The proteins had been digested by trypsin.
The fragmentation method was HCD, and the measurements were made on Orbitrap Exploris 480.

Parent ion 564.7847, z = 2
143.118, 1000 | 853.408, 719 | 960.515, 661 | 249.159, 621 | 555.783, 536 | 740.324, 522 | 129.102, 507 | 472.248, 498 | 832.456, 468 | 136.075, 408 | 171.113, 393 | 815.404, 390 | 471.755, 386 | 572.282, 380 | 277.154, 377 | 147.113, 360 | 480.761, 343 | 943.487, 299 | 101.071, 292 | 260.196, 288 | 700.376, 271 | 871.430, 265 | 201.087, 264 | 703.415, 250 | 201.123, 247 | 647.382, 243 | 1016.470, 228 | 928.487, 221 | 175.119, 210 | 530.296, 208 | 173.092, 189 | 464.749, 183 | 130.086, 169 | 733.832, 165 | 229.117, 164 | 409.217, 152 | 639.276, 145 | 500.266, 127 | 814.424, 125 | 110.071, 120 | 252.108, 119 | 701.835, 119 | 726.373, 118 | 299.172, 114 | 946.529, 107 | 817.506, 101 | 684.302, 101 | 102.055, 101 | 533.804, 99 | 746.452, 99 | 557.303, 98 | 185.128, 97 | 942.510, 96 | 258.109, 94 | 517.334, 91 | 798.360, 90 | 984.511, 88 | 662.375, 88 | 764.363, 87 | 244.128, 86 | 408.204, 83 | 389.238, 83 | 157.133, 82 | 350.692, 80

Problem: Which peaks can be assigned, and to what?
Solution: y1 +R = 175.119, y3 +YA = 409.217, y4 +Y = 572.282, y5 +K = 700.376, y5++ = 350.692, y6 +D = 815.404, y6++ = 408.204, y7 +L = 928.487, y7++ = 464.749, y8++ +A = 500.266, b2 +EA = 201.087, a1 = 102.055, a2 = 173.092, parent-H2O++ = 555.783, imm. Y = 136.075

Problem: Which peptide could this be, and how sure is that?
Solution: {"EALDKYYAR": "99%"}

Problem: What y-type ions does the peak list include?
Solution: y1, y3, y4, y5, y6, y7 and y8.

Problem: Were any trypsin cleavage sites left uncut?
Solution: The sequence shows 1: after K5.

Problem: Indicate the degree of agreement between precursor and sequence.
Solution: Using the theoretical m/z of 564.7878, one obtains an error of -5.6 ppm.